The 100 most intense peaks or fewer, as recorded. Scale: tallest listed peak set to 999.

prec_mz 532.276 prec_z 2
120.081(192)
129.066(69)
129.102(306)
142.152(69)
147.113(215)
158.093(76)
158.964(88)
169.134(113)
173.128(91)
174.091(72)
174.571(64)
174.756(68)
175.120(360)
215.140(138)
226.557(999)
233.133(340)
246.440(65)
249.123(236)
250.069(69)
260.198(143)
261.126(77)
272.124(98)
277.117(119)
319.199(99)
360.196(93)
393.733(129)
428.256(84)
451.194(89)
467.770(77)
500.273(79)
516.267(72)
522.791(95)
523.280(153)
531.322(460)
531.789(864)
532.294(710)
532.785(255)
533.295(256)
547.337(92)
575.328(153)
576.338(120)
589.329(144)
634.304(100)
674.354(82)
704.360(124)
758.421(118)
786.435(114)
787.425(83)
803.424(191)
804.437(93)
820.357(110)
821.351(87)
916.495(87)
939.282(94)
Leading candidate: M(ox)LVDGSGQIK, 0.99
Mods: oxidation on M1
Molecular formula: C44H78N12O16S
Calculated mass: 1062.5379 Da
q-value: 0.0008
Precursor neutral mass: 1062.537 Da
Residues the ladder does not order: G5-Q8
Marked peaks:
129.10	y1-H2O
147.11	y1
233.13	a2
260.20	y2
261.13	b2
272.12	VDG internal
360.20	b3
428.26	y4-NH3
523.28	p-H2O++
589.33	y6
704.36	y7
803.42	y8
916.50	y9

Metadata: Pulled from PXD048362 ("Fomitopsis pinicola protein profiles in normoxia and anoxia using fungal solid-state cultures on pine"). The material is from Fomitopsis pinicola. Digestion was done with trypsin. Mass spectrometer: Orbitrap Exploris 480.